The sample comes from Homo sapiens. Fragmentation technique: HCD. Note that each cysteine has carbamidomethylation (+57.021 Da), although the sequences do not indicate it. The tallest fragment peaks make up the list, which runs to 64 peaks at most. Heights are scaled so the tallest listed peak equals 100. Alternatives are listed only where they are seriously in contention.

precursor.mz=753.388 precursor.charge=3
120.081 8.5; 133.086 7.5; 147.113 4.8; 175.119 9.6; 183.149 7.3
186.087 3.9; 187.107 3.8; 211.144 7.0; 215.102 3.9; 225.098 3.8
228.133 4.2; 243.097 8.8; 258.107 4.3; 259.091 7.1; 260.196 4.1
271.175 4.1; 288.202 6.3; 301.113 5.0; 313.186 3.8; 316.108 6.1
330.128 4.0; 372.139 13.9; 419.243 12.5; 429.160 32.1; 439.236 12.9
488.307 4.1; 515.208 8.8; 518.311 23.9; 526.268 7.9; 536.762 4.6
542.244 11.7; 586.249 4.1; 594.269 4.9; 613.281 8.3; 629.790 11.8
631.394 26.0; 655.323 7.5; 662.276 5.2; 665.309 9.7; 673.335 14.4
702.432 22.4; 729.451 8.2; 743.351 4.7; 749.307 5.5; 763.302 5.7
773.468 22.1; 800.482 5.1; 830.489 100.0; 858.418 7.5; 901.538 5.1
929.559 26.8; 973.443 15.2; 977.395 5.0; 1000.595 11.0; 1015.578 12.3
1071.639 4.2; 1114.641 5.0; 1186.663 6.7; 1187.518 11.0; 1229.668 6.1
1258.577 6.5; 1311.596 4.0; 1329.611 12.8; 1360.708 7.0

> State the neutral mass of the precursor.
Applying (m/z − 1.00728) × 3 yields 2257.142 Da.

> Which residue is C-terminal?
Arginine [R].

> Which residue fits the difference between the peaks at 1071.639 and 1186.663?
The observed gap, 115.024, agrees with the residue mass of aspartate (D), 115.027.

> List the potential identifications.
PLPMSFGQDVDAAVGAALVMLR
Estimated confidence: 99%

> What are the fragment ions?
immonium F 120.081, y1+ 175.119, a2+ 183.149, int. GQ 186.087, int. DV-CO 187.107, b2+ 211.144, int. DV 215.102, int. AVG 228.133, int. DAA 258.107, y2-NH3+ 271.175, y2+ 288.202, int. GQD 301.113, int. GAAL 313.186, int. DVD 330.128, y3+ 419.243, b4+ 439.236, y4+ 518.311, b5+ 526.268, y5+ 631.394, b6-H2O+ 655.323, b6+ 673.335, y6+ 702.432, y7+ 773.468, y8+ 830.489, b8+ 858.418, y9+ 929.559, b9+ 973.443, y10+ 1000.595, y11+ 1071.639, y12+ 1186.663, b12+ 1258.577, b13-H2O+ 1311.596, b13+ 1329.611

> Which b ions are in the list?
b2, b4, b5, b6, b8, b9, b12 and b13.

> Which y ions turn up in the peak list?
y1, y2, y3, y4, y5, y6, y7, y8, y9, y10, y11 and y12.